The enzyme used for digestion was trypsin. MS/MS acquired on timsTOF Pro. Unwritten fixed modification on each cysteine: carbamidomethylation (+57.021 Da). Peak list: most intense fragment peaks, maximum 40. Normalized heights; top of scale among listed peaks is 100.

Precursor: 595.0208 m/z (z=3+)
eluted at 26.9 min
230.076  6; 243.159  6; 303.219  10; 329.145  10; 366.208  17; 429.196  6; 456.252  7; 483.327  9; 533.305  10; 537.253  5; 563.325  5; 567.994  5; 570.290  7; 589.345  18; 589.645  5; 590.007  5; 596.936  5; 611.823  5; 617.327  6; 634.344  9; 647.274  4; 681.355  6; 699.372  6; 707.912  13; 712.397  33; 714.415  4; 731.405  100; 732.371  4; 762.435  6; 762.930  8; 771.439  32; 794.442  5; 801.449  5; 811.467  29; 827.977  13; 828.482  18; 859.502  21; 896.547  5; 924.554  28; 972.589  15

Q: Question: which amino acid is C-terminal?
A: R, arginine.

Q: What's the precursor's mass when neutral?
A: From (m/z − 1.00728) × 3 we get 1782.041 Da.

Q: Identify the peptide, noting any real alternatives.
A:
1) KLQLNDVIKPTTEKR [99%]

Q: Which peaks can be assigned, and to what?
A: y6 731.405, b6 712.397, y13++ 771.439, b7 811.467, b8 924.554, y7 859.502, prec-NH3+++ 589.345, y14++ isotope 828.482, y6++ 366.208, y8 972.589, y14++ 827.977, y4 533.305, y2 303.219, NDV internal 329.145, b4 483.327, y5 634.344, y13-NH3++ 762.930, PTTE internal 429.196, ND internal 230.076, y5-NH3 617.327, y13-H2O++ 762.435, b7-NH3 794.442